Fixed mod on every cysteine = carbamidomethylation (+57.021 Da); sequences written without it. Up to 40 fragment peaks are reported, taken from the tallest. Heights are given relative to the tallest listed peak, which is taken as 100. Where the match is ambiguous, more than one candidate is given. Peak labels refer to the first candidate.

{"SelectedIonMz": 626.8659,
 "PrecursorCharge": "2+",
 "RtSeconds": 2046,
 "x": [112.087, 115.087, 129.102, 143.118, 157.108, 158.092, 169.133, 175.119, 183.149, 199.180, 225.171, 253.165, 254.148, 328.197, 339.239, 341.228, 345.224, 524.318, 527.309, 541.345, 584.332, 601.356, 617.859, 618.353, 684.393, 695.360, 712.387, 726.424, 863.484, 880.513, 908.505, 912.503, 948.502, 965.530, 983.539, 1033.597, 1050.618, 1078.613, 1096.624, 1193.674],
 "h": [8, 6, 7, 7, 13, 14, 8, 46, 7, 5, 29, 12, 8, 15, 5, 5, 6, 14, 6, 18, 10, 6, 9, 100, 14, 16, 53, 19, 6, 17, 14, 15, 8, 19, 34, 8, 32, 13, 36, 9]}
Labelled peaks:
p-NH3^2 618.353
b6 712.387
y1 175.119
y10 1096.624
y9 983.539
a10 1050.618
b9 965.530
y7 726.424
y5 541.345
a8 880.513
b6-NH3 695.360
y3-NH3 328.197
y8 912.503
y5-NH3 524.318
a6 684.393
b8 908.505
y1-NH3 158.092
b10 1078.613
y1-H2O 157.108
b2-NH3 253.165
b5 584.332
p-H2O^2 617.859
int. PVG 254.148
b9-NH3 948.502
R-NH3 immonium 112.087
b4 527.309
y3 345.224
b3 341.228
Proposed peptide: RLAWGQPVGLR
Chance of being right: 0.99
Runners-up: -
Monoisotopic mass: 1251.7200 Da; Precursor error: -2.2 ppm; Matched intensity: 85%; Cleavages seen: 9 of 10; Source protein: Glutamine--tRNA ligase (QARS1, P47897); Protein positions: 629-639; Taxon: Homo sapiens; Measured neutral mass: 1251.717 Da

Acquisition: The origin of the sample is Homo sapiens. Cleavage enzyme: trypsin. Fragmented using HCD.